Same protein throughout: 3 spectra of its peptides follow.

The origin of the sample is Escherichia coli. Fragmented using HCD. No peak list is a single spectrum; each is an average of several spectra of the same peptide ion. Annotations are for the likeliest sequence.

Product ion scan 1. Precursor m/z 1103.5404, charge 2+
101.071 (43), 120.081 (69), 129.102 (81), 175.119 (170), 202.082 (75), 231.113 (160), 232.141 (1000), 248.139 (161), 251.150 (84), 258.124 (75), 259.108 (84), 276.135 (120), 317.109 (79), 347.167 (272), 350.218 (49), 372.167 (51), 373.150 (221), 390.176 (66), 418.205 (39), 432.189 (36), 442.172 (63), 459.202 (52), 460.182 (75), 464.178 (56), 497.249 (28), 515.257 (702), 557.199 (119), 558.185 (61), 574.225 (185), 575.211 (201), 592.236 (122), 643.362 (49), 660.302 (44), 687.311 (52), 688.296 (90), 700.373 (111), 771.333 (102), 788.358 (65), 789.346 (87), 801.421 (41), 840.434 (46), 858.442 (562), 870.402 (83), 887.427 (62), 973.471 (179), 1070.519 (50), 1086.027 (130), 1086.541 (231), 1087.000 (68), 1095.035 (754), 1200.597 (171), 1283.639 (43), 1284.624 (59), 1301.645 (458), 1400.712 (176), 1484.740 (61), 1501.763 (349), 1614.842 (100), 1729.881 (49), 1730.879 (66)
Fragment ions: 232.141 = y2, 1095.035 = precursor-NH3++, 515.257 = y5, 858.442 = y9, 1301.645 = y13, 1501.763 = y15, 347.167 = y3, 373.150 = b3-NH3, 575.211 = b5-NH3, 574.225 = b5-H2O, 973.471 = y10, 1400.712 = y14, 1200.597 = y12, 175.119 = y1, 248.139 = a2, 592.236 = b5, 276.135 = b2, 700.373 = y7, 1614.842 = y16, 688.296 = b6-NH3, 789.346 = b7-NH3, 259.108 = b2-NH3, 317.109 = int(NSD), 460.182 = b4-NH3, 202.082 = int(NS), 258.124 = b2-H2O, 120.081 = immonium F, 390.176 = b3, 1730.879 = y17 isotope, 788.358 = b7-H2O, 887.427 = b8-H2O, 1484.740 = y15-NH3, 1284.624 = y13-NH3, 464.178 = int(FNSD), 459.202 = b4-H2O, 687.311 = b6-H2O, 372.167 = b3-H2O, 1729.881 = y17, 840.434 = y9-H2O, 101.071 = a1, 1283.639 = y13-H2O, 801.421 = y8, 418.205 = y4
Peptide call: QFNSDITVTNLDGTGKPAN(deam)GR
Estimated probability: 0.99
Close rivals: -

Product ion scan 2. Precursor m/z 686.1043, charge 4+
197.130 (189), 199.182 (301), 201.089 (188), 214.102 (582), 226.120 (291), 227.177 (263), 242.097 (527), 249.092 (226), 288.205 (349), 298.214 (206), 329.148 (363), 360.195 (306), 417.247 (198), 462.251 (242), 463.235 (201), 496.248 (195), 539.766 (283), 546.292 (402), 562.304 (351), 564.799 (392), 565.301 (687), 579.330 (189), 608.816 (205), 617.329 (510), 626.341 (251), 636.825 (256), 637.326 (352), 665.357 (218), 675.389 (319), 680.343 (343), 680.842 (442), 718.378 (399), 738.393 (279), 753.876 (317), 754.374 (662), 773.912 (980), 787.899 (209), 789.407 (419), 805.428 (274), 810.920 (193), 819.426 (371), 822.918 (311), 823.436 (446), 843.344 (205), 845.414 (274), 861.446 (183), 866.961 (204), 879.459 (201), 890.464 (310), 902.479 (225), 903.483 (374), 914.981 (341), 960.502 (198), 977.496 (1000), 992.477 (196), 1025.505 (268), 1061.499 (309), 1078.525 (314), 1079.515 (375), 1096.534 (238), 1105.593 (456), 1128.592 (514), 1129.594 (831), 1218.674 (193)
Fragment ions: 977.496 = y9, 773.912 = y14++, 617.329 = y5, 1105.593 = y10, 546.292 = y4, 718.378 = y6, 1079.515 = b10-NH3, 819.426 = y7, 329.148 = int(AEQ), 562.304 = b5-NH3, 288.205 = y2, 675.389 = b6-NH3, 1078.525 = b10-H2O, 890.464 = y8, 539.766 = b10-H2O++, 738.393 = y13++, 1025.505 = y19++, 462.251 = b4-H2O, 1096.534 = b10, 665.357 = y12-NH3++, 866.961 = y16++, 463.235 = b4-NH3, 417.247 = y3, 992.477 = b9-NH3, 496.248 = b9-H2O++, 1218.674 = y11, 579.330 = b5, 201.089 = int(AE)
Peptide call: QLTHVLSDDSVAEQLKSATTAEELR
Estimated probability: 0.99
Close rivals: -

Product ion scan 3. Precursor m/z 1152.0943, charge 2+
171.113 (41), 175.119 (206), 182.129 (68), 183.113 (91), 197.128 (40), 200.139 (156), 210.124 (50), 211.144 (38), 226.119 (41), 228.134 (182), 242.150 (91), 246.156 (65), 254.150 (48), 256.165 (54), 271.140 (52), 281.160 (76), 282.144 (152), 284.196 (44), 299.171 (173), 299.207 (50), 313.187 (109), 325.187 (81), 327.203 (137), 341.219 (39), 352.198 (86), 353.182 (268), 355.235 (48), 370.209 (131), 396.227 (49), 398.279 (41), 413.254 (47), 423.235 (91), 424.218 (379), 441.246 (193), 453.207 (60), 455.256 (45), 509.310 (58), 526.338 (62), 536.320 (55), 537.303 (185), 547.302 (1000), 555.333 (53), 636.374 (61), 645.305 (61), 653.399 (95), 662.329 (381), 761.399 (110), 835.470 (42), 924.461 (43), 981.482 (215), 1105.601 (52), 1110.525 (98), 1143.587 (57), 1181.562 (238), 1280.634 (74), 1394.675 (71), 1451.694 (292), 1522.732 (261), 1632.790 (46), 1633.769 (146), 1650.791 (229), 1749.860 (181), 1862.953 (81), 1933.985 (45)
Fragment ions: 547.302 = y5, 662.329 = y6, 424.218 = b5-NH3, 1451.694 = y14, 353.182 = b4-NH3, 1522.732 = y15, 1181.562 = y11, 1650.791 = y16, 981.482 = y9, 175.119 = y1, 441.246 = b5, 537.303 = b6-NH3, 228.134 = b2, 1749.860 = y17, 299.171 = b3, 200.139 = a2, 282.144 = b3-NH3, 1633.769 = y16-NH3, 327.203 = int(AAAL), 370.209 = b4, 761.399 = y7, 313.187 = int(VAAA), 1110.525 = y10, 653.399 = b7, 423.235 = b5-H2O, 242.150 = int(VAA), 352.198 = b4-H2O, 1862.953 = y18, 281.160 = b3-H2O, 1280.634 = y12, 1394.675 = y13, 246.156 = y2, 636.374 = b7-NH3, 645.305 = y6-NH3, 1143.587 = precursor-NH3++, 536.320 = b6-H2O, 256.165 = int(AAL), 1105.601 = b12-NH3, 271.140 = int(GNV), 210.124 = b2-H2O, 355.235 = int(AALV), 413.254 = a5, 1632.790 = y16-H2O, 1933.985 = y19, 284.196 = int(ALV), 924.461 = y8, 835.470 = b9-NH3, 171.113 = int(VA), 341.219 = int(LVQ)
Peptide call: QVAAALVQAGNVAEGYVN(deam)GMLAR
Estimated probability: 0.99
Close rivals: -

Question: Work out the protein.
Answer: Multiphosphoryl transfer protein (fruB, P69811).

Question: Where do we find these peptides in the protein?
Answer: QVAAALVQAGNVAEGYVNGMLAR (24-46), QLTHVLSDDSVAEQLKSATTAEELR (112-136), QFNSDITVTNLDGTGKPANGR (312-332).

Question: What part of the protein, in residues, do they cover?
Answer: Covered residues: 69/376 (18%).